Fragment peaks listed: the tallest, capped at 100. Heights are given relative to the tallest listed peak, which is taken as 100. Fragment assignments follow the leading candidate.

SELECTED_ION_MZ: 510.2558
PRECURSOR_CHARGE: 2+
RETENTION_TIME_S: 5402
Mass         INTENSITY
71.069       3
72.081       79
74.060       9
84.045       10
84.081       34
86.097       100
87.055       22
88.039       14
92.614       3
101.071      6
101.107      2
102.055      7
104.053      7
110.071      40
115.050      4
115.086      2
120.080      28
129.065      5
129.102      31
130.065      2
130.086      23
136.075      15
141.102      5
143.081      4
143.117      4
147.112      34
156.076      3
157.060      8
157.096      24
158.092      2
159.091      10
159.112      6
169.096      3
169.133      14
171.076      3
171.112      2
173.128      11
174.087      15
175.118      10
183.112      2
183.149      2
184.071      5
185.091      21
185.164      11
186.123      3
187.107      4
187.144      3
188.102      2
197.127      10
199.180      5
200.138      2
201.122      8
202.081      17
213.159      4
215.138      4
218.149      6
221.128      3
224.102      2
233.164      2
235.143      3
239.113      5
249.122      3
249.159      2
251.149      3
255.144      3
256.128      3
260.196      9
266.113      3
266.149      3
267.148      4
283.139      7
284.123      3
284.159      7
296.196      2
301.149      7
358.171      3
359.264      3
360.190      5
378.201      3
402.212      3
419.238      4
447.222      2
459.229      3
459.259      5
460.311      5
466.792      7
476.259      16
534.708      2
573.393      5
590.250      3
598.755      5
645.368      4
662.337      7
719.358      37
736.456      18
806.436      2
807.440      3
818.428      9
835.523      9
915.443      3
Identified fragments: y(1) = 175.118; y(3) = 419.238; y(4) = 476.259; y(5) = 662.337; y(6) = 719.358; y(7) = 818.428; b(2) = 202.081; b(3) = 301.149; b(4) = 358.171; y(1)-NH3 = 158.092; y(3)-NH3 = 402.212; y(4)-NH3 = 459.229; b(2)-H2O = 184.071; b(3)-H2O = 283.139; b(3)-NH3 = 284.123; a(1) = 87.055; a(2) = 174.087; Imm-V = 72.081; Imm-F = 120.080; Imm-W = 159.091
Rank 1: NSVGWGPFR
Match confidence: 99%
Modified residues: none
Chemical formula: C47H66N14O12
Monoisotopic mass: 1018.4985 Da
Mass error: -1.4 ppm
Backbone bonds with an ion: 6 of 8
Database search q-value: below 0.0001
Protein match: Integrin beta (ITGB4, A0A671XA95)
Residues: 1400-1408
Protein's organism: Sparus aurata
Measured neutral mass: 1018.497 Da
Residues whose order the peaks leave open: N1-S2, P7-F8

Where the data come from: Sample from Sparus aurata. Conditions of this sample: material: skin mucus; treatment: hypoxia. enzyme=trypsin. Measurements were performed with Q Exactive as the instrument.